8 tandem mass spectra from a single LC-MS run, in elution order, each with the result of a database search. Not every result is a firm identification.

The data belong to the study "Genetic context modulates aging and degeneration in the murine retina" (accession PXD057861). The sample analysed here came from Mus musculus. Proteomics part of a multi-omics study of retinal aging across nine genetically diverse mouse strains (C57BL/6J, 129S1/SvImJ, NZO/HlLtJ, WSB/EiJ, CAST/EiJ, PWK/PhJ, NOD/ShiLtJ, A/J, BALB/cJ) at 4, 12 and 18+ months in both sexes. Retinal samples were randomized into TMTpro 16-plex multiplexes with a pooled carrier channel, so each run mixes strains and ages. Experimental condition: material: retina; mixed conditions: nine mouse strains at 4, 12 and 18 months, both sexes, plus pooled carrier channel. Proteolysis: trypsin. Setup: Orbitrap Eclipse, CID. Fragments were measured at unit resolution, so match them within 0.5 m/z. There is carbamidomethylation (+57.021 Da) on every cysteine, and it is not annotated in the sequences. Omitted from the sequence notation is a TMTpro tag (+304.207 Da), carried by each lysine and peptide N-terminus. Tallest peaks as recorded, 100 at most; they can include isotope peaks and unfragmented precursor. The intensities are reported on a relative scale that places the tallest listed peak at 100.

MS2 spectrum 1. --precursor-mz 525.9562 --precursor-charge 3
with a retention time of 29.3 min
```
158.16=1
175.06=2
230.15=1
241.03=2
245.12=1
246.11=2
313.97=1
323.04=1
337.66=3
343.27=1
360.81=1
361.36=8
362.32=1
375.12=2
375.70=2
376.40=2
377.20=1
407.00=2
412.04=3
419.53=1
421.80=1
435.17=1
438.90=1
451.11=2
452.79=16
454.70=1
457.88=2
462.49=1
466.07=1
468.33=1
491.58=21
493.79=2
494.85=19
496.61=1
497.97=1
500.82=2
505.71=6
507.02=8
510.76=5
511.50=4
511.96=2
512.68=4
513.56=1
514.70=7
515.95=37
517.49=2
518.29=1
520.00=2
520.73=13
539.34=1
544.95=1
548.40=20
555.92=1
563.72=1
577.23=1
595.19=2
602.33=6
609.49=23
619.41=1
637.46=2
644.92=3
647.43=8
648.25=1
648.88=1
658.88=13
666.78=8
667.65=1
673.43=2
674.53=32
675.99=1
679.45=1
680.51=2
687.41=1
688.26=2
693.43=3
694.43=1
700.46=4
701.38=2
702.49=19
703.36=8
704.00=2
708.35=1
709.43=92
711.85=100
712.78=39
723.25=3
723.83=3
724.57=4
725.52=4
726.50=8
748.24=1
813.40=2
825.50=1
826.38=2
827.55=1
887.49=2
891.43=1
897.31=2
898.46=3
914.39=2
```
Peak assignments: nothing assigned
Sequence: no confident match

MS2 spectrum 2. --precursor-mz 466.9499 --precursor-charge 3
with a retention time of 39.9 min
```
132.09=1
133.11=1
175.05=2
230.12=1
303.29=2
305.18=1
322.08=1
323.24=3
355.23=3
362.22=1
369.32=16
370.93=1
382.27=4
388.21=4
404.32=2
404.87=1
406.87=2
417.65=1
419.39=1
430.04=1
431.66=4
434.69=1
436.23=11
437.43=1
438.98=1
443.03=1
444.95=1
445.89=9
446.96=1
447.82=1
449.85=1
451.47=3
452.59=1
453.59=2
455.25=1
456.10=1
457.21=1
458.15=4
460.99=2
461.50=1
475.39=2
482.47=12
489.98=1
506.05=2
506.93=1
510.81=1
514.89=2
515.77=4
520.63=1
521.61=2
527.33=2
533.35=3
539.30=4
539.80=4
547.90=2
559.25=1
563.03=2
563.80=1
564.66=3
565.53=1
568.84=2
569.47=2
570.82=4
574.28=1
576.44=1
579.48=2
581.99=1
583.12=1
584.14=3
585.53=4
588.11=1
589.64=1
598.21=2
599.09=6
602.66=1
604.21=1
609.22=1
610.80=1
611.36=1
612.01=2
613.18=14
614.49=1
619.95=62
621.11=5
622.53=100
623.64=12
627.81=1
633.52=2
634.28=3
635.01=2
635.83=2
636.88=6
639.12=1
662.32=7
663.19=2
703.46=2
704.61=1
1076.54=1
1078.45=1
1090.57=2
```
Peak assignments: nothing assigned
Sequence: not identified

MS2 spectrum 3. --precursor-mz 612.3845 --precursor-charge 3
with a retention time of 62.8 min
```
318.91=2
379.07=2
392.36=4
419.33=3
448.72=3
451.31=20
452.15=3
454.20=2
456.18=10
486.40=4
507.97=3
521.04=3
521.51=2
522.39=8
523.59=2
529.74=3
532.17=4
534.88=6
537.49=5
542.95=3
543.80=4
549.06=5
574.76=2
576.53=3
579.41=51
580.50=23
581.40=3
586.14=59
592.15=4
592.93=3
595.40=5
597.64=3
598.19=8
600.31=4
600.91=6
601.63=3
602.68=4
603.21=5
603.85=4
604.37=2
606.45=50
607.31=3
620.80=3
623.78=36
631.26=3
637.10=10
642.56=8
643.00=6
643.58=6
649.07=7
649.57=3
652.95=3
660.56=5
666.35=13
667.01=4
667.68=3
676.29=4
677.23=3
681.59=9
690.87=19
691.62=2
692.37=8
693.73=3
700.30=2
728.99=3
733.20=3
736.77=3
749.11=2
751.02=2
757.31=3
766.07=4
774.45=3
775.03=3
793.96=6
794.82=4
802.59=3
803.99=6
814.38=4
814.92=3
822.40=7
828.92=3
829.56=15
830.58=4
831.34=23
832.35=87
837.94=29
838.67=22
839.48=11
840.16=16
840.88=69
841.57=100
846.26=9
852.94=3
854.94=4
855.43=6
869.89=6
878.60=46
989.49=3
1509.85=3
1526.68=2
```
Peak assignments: nothing assigned
Sequence: unidentified

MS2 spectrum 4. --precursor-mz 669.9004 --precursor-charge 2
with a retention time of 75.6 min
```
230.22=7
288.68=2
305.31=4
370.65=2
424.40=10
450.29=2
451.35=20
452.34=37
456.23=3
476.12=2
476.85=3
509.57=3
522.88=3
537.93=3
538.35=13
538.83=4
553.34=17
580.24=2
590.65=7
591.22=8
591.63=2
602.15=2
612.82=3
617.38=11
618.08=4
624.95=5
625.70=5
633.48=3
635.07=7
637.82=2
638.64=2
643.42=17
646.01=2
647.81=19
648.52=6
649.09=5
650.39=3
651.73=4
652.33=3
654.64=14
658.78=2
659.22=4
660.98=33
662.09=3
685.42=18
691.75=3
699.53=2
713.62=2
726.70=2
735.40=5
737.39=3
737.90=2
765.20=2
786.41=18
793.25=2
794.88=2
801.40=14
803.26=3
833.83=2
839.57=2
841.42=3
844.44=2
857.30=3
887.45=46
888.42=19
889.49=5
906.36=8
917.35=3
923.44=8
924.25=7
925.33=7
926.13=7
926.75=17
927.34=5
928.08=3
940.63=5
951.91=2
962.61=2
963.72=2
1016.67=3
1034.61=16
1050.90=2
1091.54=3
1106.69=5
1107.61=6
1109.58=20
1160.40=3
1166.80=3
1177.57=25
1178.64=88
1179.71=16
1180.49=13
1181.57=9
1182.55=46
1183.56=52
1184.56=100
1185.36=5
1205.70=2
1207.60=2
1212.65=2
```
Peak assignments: nothing assigned
Sequence: unknown

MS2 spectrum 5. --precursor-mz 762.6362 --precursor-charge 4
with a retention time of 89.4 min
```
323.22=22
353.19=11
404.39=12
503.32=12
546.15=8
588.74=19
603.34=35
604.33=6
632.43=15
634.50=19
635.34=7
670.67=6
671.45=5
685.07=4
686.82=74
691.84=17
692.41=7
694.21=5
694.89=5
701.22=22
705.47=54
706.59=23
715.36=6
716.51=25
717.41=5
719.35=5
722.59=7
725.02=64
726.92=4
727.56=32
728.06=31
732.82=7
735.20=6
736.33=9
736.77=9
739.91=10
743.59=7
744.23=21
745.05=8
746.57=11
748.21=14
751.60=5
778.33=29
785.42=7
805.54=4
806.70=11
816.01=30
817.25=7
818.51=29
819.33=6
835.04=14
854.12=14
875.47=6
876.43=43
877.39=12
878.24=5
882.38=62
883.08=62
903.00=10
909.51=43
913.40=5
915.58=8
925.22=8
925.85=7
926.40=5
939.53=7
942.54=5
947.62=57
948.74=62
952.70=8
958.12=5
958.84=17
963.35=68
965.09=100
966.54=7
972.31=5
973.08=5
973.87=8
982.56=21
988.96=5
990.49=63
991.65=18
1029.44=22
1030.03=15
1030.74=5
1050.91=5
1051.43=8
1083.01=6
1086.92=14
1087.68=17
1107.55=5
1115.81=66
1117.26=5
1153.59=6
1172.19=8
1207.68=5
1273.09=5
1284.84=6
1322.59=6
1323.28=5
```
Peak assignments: nothing assigned
Sequence: unidentified

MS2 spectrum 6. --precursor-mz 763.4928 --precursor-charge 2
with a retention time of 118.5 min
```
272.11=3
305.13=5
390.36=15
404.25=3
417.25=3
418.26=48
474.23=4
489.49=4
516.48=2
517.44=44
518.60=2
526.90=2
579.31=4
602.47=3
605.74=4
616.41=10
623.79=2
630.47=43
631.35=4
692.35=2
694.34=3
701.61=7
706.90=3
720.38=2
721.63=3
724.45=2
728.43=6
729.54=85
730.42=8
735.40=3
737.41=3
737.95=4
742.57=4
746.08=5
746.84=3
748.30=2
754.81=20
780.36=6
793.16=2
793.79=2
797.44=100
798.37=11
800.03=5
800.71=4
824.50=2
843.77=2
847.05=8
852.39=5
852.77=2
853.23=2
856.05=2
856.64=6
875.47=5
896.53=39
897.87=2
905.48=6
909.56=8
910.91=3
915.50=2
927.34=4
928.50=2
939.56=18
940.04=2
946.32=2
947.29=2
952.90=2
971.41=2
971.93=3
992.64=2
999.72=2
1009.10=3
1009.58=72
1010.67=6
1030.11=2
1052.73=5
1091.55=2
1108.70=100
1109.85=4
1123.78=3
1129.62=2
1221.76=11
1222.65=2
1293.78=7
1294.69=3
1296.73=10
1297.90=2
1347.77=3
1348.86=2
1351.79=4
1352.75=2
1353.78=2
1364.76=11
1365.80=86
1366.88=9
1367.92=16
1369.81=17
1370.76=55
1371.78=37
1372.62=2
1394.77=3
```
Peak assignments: nothing assigned
Sequence: unknown

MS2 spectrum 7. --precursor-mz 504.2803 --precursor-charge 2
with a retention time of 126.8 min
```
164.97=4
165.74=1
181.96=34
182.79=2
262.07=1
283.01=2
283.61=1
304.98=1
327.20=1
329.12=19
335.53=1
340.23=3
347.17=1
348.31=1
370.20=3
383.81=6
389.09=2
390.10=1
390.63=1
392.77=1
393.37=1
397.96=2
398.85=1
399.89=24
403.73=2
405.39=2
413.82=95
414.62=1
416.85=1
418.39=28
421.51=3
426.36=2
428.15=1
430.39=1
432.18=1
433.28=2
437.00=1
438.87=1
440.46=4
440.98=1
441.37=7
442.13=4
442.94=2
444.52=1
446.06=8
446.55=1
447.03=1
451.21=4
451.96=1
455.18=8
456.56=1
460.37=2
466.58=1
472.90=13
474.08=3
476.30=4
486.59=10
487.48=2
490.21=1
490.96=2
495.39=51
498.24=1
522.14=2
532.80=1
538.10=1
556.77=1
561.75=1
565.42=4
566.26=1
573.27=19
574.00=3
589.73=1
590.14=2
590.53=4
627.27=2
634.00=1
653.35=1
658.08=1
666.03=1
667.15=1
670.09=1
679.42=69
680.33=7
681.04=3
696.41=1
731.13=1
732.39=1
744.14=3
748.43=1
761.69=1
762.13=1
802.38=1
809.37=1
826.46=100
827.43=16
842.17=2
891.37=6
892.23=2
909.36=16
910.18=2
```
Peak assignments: nothing assigned
Sequence: no confident match

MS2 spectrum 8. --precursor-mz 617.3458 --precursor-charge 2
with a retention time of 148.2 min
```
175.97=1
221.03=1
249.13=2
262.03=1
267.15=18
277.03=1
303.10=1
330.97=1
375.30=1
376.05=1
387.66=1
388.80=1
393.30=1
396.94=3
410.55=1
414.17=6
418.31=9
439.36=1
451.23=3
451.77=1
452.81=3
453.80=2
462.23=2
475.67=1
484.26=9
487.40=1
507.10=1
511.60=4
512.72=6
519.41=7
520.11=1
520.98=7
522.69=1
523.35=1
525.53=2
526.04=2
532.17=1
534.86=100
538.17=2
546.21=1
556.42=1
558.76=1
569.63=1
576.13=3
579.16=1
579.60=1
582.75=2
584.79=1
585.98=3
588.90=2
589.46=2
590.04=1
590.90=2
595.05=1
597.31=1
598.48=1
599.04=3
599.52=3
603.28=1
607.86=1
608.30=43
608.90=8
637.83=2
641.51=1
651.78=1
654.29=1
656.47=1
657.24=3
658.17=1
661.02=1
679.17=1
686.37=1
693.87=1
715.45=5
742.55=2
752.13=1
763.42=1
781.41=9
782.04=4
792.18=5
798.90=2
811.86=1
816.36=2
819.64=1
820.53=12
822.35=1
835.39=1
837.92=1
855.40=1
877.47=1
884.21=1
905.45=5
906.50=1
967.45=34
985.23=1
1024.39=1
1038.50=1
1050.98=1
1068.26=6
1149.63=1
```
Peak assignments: nothing assigned
Sequence: not identified